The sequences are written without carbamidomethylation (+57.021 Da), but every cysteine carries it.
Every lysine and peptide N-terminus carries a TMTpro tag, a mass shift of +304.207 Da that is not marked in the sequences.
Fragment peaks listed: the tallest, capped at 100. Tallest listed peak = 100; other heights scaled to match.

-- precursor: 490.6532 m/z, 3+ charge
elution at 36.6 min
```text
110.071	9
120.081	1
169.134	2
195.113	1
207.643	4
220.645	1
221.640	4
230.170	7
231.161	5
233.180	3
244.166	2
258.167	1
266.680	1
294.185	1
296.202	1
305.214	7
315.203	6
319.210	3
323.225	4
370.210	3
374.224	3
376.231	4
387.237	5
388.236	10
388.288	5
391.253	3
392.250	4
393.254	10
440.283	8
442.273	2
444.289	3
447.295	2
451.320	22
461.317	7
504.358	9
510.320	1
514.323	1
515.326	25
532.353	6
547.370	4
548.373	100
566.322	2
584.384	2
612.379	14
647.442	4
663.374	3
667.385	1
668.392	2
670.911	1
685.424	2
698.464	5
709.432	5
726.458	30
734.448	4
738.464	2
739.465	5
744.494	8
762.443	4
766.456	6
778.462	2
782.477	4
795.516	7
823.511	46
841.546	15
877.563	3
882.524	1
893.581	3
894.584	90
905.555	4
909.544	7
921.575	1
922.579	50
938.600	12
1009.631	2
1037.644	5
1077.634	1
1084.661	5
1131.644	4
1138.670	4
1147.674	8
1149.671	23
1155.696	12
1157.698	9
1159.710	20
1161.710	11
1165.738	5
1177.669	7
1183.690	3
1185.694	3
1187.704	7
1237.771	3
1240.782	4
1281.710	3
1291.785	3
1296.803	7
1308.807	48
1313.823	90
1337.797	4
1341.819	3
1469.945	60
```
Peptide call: RAPPPVPK - secure
Molecular formula: C56[13C]14H118N14[15N]4O15
Monoisotopic mass: 1468.9375 Da
Precursor error: +0.2 ppm
Matched intensity: 54%
Cleavages seen: 7 of 7
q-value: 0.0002
Source protein: Disks large-associated protein 1 (Dlgap1, P97836)
Residues: 926-933
Species: Rattus norvegicus
Precursor neutral mass: 1468.938 Da
Order taken from the database: none
Ion assignments:
548.373 y2
894.584 a6
1469.945 precursor
922.579 b6
823.511 b5
726.458 b4
515.326 b2-NH3
451.320 y1
841.546 y5
612.379 b3-NH3
938.600 y6
504.358 a2
744.494 y4
795.516 a5
461.317 b1
305.214 cleaved tag
532.353 b2
315.203 b3++
698.464 a4
231.161 b1++
709.432 b4-NH3
905.555 b6-NH3
647.442 y3
1009.631 y7
266.680 b2++
510.320 b7++
258.167 b2-NH3++
921.575 y6-NH3

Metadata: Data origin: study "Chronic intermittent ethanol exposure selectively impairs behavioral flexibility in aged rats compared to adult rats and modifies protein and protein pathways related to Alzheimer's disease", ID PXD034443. The sample was sourced from Rattus norvegicus. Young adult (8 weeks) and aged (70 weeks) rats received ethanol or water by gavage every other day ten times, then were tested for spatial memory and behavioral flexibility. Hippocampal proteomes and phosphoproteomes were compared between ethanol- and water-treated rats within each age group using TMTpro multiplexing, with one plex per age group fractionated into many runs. Sample conditions: material: hippocampus; time: young adult (8 weeks old at start); tmt mix: ethanol gavage and water gavage rats; fraction: 11. Protease: trypsin. Analysis was carried out on Q Exactive HF.